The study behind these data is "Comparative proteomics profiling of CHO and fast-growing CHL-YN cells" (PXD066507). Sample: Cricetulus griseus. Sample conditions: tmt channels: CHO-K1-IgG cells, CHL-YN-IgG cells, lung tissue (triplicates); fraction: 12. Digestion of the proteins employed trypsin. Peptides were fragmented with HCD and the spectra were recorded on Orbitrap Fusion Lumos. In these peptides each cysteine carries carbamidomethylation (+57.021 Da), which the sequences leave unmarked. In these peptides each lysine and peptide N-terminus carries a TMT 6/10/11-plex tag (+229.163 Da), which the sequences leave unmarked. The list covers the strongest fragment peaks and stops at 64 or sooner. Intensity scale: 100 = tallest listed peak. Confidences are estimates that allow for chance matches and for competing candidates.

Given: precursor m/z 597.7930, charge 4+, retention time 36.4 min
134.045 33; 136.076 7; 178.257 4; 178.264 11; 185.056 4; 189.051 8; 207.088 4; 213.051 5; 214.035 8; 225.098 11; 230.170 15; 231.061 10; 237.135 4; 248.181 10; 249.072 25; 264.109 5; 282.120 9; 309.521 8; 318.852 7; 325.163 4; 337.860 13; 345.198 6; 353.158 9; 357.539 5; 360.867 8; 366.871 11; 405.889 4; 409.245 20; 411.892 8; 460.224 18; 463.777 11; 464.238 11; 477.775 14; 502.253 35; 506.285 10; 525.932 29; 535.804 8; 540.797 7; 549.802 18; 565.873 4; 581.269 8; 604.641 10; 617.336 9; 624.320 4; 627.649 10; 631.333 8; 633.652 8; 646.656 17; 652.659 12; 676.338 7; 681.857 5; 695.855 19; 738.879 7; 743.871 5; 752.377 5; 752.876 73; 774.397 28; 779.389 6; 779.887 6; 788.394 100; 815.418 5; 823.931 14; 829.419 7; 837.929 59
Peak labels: y1 +D (134.045), y2 +D (249.072), b1 +D (345.198), b2 +D (460.224), b3^2 +K (409.245), b4^2 +H (477.775), b4^3 (318.852), b5^2 +G (506.285), b5^3 (337.860), b6^2 +S (549.802), b6^3 (366.871), b7^2 +Y (631.333), b8^2 +E (695.855), b8^3 (464.238), b9^2 +N (752.876), b9^3 (502.253), b10^2 +A (788.394), b10^3 (525.932), b11^2 +V (837.929), b12^3 +H (604.641), b13^3 +S (633.652), b14^3 +G (652.659), b15^3 +A (676.338), b17^3 +LD (752.377), y2-H2O (231.061), b6-H2O^2 (540.797), b9-H2O^2 (743.871), b10-H2O^2 (779.389), b10-NH3^2 (779.887), b11-NH3^2 (829.419), internal HS-H2O (207.088), internal HS (225.098), internal VH (237.135), internal HGS-H2O (264.109), internal HGS (282.120), internal HSGA (353.158), Imm-Y (136.076), whole tag (230.170)
Assignment: DDKHGSYENAVHSGALDD (confidence 99%)
Calculated monoisotopic mass: 2387.1395 Da
Backbone bonds with an ion: 17 of 17
Protein match: T-complex protein 1 subunit alpha (TCP1, P18279)
Protein positions: 539-556
Taxon: Cricetulus griseus